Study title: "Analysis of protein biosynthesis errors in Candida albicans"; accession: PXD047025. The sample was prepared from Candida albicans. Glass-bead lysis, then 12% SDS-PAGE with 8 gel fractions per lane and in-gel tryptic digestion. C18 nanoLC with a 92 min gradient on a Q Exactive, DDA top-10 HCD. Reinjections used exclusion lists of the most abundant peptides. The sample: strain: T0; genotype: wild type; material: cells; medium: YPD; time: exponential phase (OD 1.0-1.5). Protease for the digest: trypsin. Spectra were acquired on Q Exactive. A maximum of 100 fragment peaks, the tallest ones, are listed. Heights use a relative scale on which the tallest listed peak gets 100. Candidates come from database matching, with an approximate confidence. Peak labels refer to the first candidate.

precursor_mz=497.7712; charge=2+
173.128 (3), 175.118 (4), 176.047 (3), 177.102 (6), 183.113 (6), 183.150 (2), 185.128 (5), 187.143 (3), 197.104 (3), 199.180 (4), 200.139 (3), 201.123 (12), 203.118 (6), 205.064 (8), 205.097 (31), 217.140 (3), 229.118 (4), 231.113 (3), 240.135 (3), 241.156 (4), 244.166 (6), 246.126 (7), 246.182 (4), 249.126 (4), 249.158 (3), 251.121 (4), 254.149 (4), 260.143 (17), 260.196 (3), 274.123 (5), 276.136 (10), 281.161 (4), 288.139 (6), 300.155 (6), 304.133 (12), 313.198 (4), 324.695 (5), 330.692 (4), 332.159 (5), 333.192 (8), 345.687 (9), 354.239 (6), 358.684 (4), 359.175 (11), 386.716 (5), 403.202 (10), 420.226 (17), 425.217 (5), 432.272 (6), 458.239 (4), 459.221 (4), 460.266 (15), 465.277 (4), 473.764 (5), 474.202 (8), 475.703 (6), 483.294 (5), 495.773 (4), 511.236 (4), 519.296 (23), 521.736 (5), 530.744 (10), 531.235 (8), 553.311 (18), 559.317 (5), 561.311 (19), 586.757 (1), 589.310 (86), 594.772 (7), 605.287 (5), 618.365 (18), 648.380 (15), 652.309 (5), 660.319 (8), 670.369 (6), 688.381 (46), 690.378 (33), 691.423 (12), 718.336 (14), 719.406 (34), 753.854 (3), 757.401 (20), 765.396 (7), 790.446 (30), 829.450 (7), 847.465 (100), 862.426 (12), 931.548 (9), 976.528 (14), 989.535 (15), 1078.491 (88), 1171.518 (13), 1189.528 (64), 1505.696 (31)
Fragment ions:
333.192	y_2
420.226	y_3
519.296	y_4
618.365	y_5
719.406	y_6
790.446	y_7
847.465	y_8
205.097	b_2
276.136	b_3
403.202	y_3-17
386.716	y_7-18(2+)
829.450	y_8-18
359.175	b_4-18
458.239	b_5-18
177.102	a_2
Peptide call: FGATVVSWK, secure
Modified residues: none; Elemental formula: C48H71N11O12; Source protein: Glucose-6-phosphate 1-epimerase (CAALFM_C501230CA, Q5A1Q0); Stretches of unproven order: W8-K9